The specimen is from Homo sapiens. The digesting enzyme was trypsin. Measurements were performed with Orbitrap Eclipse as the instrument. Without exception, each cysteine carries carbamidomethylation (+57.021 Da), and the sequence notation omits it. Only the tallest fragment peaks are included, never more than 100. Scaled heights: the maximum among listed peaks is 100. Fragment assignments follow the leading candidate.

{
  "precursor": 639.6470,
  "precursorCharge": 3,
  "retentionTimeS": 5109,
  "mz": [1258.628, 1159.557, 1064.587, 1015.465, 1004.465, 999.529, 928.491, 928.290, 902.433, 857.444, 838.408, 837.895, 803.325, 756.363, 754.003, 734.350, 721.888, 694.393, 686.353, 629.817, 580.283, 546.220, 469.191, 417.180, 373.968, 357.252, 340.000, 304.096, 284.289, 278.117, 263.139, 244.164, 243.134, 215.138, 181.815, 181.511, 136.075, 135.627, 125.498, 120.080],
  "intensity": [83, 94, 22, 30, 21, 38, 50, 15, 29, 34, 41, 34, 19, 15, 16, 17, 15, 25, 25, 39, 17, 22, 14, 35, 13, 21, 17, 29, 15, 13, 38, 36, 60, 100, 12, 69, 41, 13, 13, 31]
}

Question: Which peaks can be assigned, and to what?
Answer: 244.164 y2 | 357.252 y3 | 694.393 y6 | 857.444 y7 | 928.491 y8 | 999.529 y9 | 1159.557 y10 | 580.283 y10^2 | 1258.628 y11 | 629.817 y11^2 | 686.353 y12^2 | 837.895 y15^2 | 902.433 y16^2 | 243.134 b2 | 546.220 b5 | 215.138 a2 | 304.096 int. GDM | 417.180 int. GDMI | 136.075 immonium Y

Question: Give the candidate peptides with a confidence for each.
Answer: IEGDMIVCAAYAHELPK - firm, 99%

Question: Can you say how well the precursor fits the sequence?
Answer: Theoretical m/z 639.6463; mass error +1.0 ppm.